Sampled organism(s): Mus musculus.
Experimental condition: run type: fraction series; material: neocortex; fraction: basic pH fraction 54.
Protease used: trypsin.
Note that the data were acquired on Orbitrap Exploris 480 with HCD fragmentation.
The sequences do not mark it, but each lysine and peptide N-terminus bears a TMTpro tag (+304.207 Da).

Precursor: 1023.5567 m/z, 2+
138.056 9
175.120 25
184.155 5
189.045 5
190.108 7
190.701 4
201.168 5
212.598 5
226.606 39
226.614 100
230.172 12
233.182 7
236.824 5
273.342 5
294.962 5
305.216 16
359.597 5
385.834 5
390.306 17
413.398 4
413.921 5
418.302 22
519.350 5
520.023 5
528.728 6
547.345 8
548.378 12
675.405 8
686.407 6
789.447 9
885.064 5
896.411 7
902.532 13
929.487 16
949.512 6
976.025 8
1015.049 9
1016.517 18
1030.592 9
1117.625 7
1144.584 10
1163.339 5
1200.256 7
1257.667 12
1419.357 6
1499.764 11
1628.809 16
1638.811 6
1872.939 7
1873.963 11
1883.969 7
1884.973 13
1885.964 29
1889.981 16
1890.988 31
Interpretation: IEQNLQSPTQQQTAR 99%
Elemental formula: C79[13C]7H145N25[15N]2O30
Precursor mass error: +7.9 ppm
Backbone bonds with an ion: 8 of 14
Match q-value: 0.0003
Organism: Mus musculus
Observed mass: 2045.099 Da
Residues the ladder does not order: P8-A14
Ions assigned:
y1: 175.12
y8: 929.49
y9: 1016.52
y10: 1144.58
y11: 1257.67
y13: 1499.76
y14: 1628.81
b1: 418.30
b2: 547.35
b3: 675.41
b4: 789.45
b5: 902.53
b6: 1030.59
b7: 1117.63
a1: 390.31
a2: 519.35
precursor-NH3++: 1015.05
tag ion: 305.22